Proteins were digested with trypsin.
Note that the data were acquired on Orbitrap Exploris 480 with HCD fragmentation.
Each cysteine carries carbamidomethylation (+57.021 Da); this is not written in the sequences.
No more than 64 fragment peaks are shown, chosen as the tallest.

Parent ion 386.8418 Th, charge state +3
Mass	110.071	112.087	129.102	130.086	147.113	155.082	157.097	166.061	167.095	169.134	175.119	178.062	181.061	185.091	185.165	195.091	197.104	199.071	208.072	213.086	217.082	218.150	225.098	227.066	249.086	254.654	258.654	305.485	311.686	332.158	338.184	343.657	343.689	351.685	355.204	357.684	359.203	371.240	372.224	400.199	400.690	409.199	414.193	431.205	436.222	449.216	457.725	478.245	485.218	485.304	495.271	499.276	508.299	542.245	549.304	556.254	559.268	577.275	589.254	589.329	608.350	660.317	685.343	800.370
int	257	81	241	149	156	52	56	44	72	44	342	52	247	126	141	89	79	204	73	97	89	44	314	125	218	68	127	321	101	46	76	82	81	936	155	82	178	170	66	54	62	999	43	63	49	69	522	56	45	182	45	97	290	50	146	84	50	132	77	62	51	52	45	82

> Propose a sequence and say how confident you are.
  EDPDGENARR 0.99

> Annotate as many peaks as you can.
m/z 112.087: imm. R-NH3
m/z 175.119: y1
m/z 217.082: a2
m/z 227.066: b2-H2O
m/z 258.654: y4^2+
m/z 305.485: y8^3+
m/z 351.685: y6^2+
m/z 400.690: y7-NH3^2+
m/z 409.199: y7^2+
m/z 449.216: y8-NH3^2+
m/z 457.725: y8^2+
m/z 499.276: y4-NH3
m/z 685.343: y6-NH3
m/z 800.370: y7-NH3
Probable second peptide in the scan: SHIM[Oxidation]AAK/2 at m/z 387.20, with y1 147.113, y2 218.150, b2 225.098, b3 338.184, y4 436.222, b4 485.218, y5 549.304, b5 556.254